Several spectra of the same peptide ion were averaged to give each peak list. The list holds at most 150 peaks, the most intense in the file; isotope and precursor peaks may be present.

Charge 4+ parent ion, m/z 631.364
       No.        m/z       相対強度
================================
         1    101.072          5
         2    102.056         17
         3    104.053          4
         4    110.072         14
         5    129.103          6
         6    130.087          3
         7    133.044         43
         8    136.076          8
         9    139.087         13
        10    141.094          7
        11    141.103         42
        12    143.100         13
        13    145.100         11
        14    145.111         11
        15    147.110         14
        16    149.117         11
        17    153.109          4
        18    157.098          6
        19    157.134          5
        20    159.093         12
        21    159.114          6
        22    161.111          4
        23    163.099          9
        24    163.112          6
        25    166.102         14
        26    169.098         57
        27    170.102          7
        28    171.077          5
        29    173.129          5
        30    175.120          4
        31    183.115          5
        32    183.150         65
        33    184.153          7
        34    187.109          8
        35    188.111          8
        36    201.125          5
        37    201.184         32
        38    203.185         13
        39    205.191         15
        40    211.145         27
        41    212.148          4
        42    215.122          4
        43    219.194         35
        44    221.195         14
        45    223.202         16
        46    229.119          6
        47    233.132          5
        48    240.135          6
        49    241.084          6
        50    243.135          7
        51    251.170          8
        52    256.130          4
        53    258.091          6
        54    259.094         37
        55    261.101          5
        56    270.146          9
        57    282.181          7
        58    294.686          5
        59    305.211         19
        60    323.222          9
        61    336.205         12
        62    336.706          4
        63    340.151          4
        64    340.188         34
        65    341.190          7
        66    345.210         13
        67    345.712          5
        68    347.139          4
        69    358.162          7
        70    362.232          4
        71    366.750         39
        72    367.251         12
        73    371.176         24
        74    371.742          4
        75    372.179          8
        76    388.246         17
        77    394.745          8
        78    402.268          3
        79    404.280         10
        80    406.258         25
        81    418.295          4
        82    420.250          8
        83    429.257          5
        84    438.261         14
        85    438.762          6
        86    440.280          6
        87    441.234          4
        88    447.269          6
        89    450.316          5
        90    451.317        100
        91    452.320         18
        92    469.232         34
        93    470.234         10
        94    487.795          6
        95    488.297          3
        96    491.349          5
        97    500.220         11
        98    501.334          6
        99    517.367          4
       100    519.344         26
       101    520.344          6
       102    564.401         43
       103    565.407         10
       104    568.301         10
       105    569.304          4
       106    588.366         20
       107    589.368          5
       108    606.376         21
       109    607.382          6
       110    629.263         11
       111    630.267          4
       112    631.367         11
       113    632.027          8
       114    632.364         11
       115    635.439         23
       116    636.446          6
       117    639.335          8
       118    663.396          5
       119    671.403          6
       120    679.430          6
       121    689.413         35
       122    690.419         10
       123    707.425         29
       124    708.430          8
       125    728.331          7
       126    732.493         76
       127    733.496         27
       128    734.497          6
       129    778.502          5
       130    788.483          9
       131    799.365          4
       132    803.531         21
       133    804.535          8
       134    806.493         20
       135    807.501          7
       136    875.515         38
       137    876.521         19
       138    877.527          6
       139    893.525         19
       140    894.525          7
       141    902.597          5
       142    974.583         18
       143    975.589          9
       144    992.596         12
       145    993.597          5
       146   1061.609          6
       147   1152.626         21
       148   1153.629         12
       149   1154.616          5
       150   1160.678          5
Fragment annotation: y1 +K[+304.2054] 451.317, y2 +I 564.401, y3 +A 635.439, y4 +P 732.493, y4^2 366.750, y5 +A 803.531, y5^2 402.268, y6 +V 902.597, y8 +EE 1160.678, b1 +[+304.2054]-T 406.258, b2 +L 519.344, b3 +S 606.376, b4 +T 707.425, b5 +V 806.493, b6 +S 893.525, b7 +V 992.596, b8 +C[+57.0215] 1152.626, b2-H2O 501.334, b3-H2O 588.366, b4-H2O 689.413, b5-H2O 788.483, b6-H2O 875.515, b7-H2O 974.583, a2 491.349, a4 679.430, a5 778.502, precursor^4 631.367, int(APA) 240.135, int(PAI) 282.181, int(EEV-H2O) 340.151, int(PIE) 340.188, int(SVC[+57.0215]) 347.139, int(EEV) 358.162, int(C[+57.0215]PI) 371.176, int(IEE) 372.179, int(PIEE) 469.232, int(C[+57.0215]PIE) 500.220, int(PIEEV) 568.301, int(PIEEVA) 639.335, E immonium 102.056, C(cam) immonium 133.044, whole tag 305.211, int(PIE) 13C 341.190, y4^2 13C 367.251, y1 13C 452.320, int(PIEE) 13C 470.234, b2 13C 520.344, y2 13C 565.407, int(PIEEV) 13C 569.304, b3-H2O 13C 589.368, b3 13C 607.382, y3 13C 636.446, b4-H2O 13C 690.419, b4 13C 708.430, y4 13C 733.496, y4 13C2 734.497, y5 13C 804.535, b5 13C 807.501, b6-H2O 13C 876.521, b6-H2O 13C2 877.527, b6 13C 894.525, b7-H2O 13C 975.589, b7 13C 993.597, b8 13C 1153.629, b8 13C2 1154.616
Assignment: [+304.2054]-TLSTVSVC[+57.0215]PIEEVAPAIK[+304.2054], high
Elemental formula: C98[13C]14H192N26[15N]2O34S
Backbone bonds with an ion: 15 of 17
Protein match: L-lactate dehydrogenase (lldD, P33232)
Order not fixed by the main ion series: P9-I10

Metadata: The biological source of the sample is Escherichia coli. MS2 fragmentation method: HCD.